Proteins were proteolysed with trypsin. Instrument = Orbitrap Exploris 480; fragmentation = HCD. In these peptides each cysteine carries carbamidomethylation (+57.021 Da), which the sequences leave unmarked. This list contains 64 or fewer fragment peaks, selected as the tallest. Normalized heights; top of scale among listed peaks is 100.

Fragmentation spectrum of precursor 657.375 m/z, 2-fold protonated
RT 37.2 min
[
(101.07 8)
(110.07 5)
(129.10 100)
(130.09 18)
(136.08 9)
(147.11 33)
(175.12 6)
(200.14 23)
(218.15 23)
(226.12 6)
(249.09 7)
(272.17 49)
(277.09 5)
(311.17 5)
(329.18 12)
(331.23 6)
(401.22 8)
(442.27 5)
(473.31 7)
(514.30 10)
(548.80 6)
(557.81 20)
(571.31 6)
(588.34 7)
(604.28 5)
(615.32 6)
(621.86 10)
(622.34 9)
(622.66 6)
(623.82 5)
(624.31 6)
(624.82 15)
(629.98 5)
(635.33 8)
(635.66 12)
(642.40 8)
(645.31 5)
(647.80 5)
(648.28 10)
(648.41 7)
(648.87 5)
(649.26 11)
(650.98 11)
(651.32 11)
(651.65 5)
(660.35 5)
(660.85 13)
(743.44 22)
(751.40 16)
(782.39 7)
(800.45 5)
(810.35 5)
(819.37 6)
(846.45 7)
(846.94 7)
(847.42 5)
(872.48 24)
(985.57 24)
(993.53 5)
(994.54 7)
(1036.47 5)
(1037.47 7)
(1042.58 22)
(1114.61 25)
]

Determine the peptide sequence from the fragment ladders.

Precursor m/z 657.375 at 2+ works out to 1312.735 Da neutral mass.

y ions, from the C-terminus, starting at water plus a proton (19.018):
y1 175.12: +156.10 = R
y2 272.17: +97.05 = P
y3 401.22: +129.05 = E
y4 514.30: +113.08 = L/I
y5 642.40: +128.10 = K
y6 743.44: +101.04 = T
y7 872.48: +129.04 = E
y8 985.57: +113.09 = L/I
y9 1114.61: +129.04 = E
Gap between the last y ion and the whole peptide (MH+): 199.13 = a gap that may be A + K (this step gives no order)

b-ion series, N-terminus onward, starting at 1.007 (a proton):
b2 200.14: +199.13 = a gap that may be A + K (this step gives no order)
b3 329.18: +129.04 = E
b4 442.27: +113.09 = L/I
b5 571.31: +129.04 = E
b7 800.45: +229.14 = a gap that may be K + T (this step gives no order)
b9 1042.58: +242.13 = a gap that may be E + L/I, or K + N (this step gives no order)
From: last b ion; to: whole peptide (MH+ - H2O); difference: 253.15 = a gap that may be P + R (this step gives no order)

From these steps alone: [199.13 Da]ELETKLEPR. Read L as L or I.

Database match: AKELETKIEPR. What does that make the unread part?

AK weighs 199.132, for the gap of 199.13.
The peptide's calculated mass is 1312.735 Da.

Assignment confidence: near certain, 99%
Fragment assignments:
175.12  y1
200.14  b2
272.17  y2
311.17  b3-H2O
329.18  b3
401.22  y3
442.27  b4
514.30  y4
548.80  y9-H2O^2
557.81  y9^2
571.31  b5
621.86  y10^2
642.40  y5
648.87  prec-NH3^2
743.44  y6
800.45  b7
872.48  y7
985.57  y8
1042.58  b9
1114.61  y9
Apparently also in the isolation window: M[Oxidation]EKNEPTQNKYDAALAK (3+, m/z 656.32): y1 147.11, y2 218.15, b2 277.09, y3 331.23, y5 473.31, y6 588.34, y7 751.40, y9 993.53